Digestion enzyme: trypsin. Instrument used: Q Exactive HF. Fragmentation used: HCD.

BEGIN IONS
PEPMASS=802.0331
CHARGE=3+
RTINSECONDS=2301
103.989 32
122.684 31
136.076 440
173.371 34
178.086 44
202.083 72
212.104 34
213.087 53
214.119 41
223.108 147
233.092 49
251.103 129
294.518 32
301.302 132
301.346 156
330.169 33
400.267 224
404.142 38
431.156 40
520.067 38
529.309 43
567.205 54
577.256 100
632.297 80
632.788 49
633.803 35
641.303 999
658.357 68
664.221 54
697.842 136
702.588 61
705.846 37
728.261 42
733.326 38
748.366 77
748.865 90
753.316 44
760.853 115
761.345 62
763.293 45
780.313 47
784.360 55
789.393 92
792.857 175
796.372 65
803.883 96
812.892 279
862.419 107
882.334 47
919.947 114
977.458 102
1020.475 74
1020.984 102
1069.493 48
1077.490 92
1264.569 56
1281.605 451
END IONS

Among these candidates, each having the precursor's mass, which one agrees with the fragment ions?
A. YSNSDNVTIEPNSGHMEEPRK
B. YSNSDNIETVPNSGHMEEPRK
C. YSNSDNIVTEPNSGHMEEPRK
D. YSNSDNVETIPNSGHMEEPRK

Answer: D, YSNSDNVETIPNSGHMEEPRK.

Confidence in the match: 99%
Fragment ions: imm(Y) 136.076 | internal-SN 202.083 | internal-PN 212.104 | internal-NV 214.119 | a2 223.108 | b2-H2O 233.092 | b2 251.103 | y3 400.267 | internal-SNSD 404.142 | y4 529.309 | b5 567.205 | y11-H2O(2+) 632.297 | y11-NH3(2+) 632.788 | y11(2+) 641.303 | y5 658.357 | b6-NH3 664.221 | y12(2+) 697.842 | y13(2+) 748.366 | y13(2+)+i 748.865 | b7-NH3 763.293 | b7 780.313 | y6 789.393 | y14-H2O(2+) 803.883 | y14(2+) 812.892 | y15(2+) 862.419 | y18(2+) 1020.475 | y18(2+)+i 1020.984 | y19(2+) 1077.490 | y11-NH3 1264.569 | y11 1281.605